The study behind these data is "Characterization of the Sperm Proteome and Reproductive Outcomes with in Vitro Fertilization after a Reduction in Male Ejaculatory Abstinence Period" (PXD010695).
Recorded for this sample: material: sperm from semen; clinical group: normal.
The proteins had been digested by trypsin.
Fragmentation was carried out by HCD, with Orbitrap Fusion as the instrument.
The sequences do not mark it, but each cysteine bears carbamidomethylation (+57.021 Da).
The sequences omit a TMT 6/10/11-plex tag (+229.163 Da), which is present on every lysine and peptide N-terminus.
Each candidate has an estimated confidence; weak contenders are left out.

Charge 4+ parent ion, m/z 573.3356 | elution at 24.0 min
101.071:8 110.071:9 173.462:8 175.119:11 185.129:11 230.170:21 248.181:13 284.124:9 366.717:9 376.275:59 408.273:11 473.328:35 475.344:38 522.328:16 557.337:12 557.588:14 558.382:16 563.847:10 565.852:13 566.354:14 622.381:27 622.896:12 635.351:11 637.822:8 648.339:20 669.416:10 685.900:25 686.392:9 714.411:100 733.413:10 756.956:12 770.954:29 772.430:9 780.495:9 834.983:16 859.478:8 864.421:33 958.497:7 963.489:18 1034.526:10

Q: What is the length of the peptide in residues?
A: Its length is 14 residues.

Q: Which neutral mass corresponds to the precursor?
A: (m/z − 1.00728) × 4 = 2289.313 Da.

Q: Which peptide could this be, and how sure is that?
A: DLKEVTPEGLQM[+15.9949]VK, 99%

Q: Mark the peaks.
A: y1 (376.275), y2 (475.344), y3 (622.381), b3²⁺ (408.273), b5²⁺ (522.328), b8²⁺ (685.900), b9²⁺ (714.411), b10²⁺ (770.954), b11²⁺ (834.983), y3-CH4SO (558.382), y4-NH3 (733.413), b6-H2O²⁺ (563.847), precursor-CH4SO⁴⁺ (557.337), internal-PEG (284.124), imm Q (101.071), intact tag (230.170), precursor-CH4SO⁴⁺+i (557.588)

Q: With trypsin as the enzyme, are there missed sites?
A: 1, C-terminal to K3.

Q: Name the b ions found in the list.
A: b3, b5, b8, b9, b10 and b11.